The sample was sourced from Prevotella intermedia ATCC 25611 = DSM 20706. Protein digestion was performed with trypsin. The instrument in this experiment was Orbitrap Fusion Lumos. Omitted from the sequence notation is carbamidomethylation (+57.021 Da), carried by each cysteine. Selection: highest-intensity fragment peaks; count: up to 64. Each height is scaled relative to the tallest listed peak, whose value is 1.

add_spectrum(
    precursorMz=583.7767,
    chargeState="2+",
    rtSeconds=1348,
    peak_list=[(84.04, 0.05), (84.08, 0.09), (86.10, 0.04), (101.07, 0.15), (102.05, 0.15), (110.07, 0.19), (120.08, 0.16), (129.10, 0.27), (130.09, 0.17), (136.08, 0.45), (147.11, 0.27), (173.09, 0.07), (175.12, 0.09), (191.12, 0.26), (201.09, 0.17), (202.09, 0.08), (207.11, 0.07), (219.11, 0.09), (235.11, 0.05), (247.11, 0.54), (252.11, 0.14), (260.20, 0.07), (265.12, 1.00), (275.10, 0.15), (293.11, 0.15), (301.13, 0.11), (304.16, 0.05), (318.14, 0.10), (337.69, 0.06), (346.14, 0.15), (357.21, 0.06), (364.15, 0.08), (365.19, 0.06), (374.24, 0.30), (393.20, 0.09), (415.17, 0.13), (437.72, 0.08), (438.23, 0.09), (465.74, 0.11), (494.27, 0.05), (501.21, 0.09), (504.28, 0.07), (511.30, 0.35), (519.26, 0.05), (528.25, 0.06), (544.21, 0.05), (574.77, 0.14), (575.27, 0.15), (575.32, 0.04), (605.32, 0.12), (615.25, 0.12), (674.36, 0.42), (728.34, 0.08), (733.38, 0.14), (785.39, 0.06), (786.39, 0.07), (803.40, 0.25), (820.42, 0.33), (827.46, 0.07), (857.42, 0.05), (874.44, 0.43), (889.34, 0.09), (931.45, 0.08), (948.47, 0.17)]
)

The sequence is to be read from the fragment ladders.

Precursor (2+) at m/z 583.7767: neutral mass 1165.539 Da.

In the y series, reading runs from the C-terminus and begins at water plus a proton (19.018):
y1 147.11: +128.09 = K
y2 260.20: +113.09 = L/I
y3 374.24: +114.04 = N
y4 511.30: +137.06 = H
y5 674.36: +163.06 = Y
y6 803.40: +129.04 = E
y7 874.44: +71.04 = A
Last y -> MH+ (whole peptide): 292.11 = maybe E + Y; order not shown

b series read N-terminus first; origin at a proton (1.007):
b2 293.11: +292.10 = maybe E + Y; order not shown
b3 364.15: +71.04 = A

Partial sequence: [292.10 Da]AEYHNLK. Read L as L or I.

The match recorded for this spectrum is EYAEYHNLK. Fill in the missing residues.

292.10 = EY (calculated 292.106)
The peptide's calculated mass is 1165.540 Da.

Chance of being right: 99%
Assigned peaks: 84.04 [immonium E-H2O]; 84.08 [immonium K-NH3]; 86.10 [immonium L/I]; 102.05 [a1]; 110.07 [immonium H]; 129.10 [y1-H2O]; 130.09 [y1-NH3]; 136.08 [immonium Y]; 147.11 [y1]; 173.09 [internal-AE-CO]; 201.09 [internal-AE]; 207.11 [internal-YA-CO]; 235.11 [internal-YA]; 252.11 [internal-HN]; 260.20 [y2]; 265.12 [a2]; 275.10 [b2-H2O]; 293.11 [b2]; 301.13 [internal-YH]; 337.69 [y5(2+)]; 346.14 [b3-H2O]; 357.21 [y3-NH3]; 364.15 [b3]; 365.19 [internal-HNL]; 374.24 [y3]; 393.20 [y6-H2O(2+)]; 415.17 [internal-YHN]; 437.72 [y7(2+)]; 494.27 [y4-NH3]; 501.21 [internal-AEYH]; 511.30 [y4]; 519.26 [y8(2+)]; 528.25 [internal-YHNL]; 544.21 [internal-EYHN]; 574.77 [p-H2O(2+)]; 575.27 [p-H2O(2+) isotope]; 674.36 [y5]; 785.39 [y6-H2O]; 803.40 [y6]; 857.42 [y7-NH3]; 874.44 [y7]; 889.34 [b7-H2O]
Further peaks fit a co-eluting peptide: AFQSQTTVER, charge 2, m/z 583.79; its peaks: 175.12 [y1]; 219.11 [b2]; 304.16 [y2]; 504.28 [y4]; 605.32 [y5]; 733.38 [y6]; 820.42 [y7]; 948.47 [y8]